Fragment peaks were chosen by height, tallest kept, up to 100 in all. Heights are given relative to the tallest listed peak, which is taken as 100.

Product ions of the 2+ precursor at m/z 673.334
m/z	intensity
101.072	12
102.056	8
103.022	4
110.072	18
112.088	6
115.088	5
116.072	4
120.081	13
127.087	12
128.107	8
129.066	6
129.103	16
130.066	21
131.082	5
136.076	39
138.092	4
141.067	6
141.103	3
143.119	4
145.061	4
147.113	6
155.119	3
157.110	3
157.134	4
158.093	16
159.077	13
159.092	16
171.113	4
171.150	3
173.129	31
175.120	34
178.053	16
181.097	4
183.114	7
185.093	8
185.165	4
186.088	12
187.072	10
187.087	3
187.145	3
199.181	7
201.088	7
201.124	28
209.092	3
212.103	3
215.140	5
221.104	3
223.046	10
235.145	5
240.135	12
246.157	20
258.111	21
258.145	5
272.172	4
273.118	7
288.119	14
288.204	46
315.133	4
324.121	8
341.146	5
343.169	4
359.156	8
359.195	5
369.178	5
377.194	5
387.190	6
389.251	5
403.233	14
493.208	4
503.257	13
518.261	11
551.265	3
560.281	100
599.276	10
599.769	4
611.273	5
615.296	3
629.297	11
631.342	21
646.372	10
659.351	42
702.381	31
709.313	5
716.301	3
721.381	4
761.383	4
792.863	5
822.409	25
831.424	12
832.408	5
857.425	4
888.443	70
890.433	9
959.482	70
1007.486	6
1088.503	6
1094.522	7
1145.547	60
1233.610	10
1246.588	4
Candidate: VTGEAGEAIDDLR
Confidence: 99%
Calculated monoisotopic mass: 1344.6521 Da
Explained intensity: 45%
Backbone bonds with an ion: 12 of 12
Order not shown by the fragments: none
Fragment annotation: 102.056 -> immonium E; 112.088 -> immonium R-NH3; 157.110 -> y1-H2O; 158.093 -> y1-NH3; 173.129 -> a2; 175.120 -> y1; 183.114 -> b2-H2O; 201.124 -> b2; 240.135 -> b3-H2O; 258.111 -> int GEA; 258.145 -> b3; 288.119 -> int TGE; 288.204 -> y2; 315.133 -> int GEAG; 359.156 -> int TGEA; 359.195 -> a4; 369.178 -> b4-H2O; 387.190 -> b4; 403.233 -> y3; 518.261 -> y4; 615.296 -> y12-NH3(2+); 631.342 -> y5; 702.381 -> y6; 831.424 -> y7; 888.443 -> y8; 959.482 -> y9; 1145.547 -> y11; 1246.588 -> y12

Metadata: Biological source: Enterobacter cloacae. Peptides were generated by digestion with trypsin. The experiment used Q Exactive Plus as its mass spectrometer. Where isotope peaks gave a fragment's charge, it was converted to its singly charged m/z.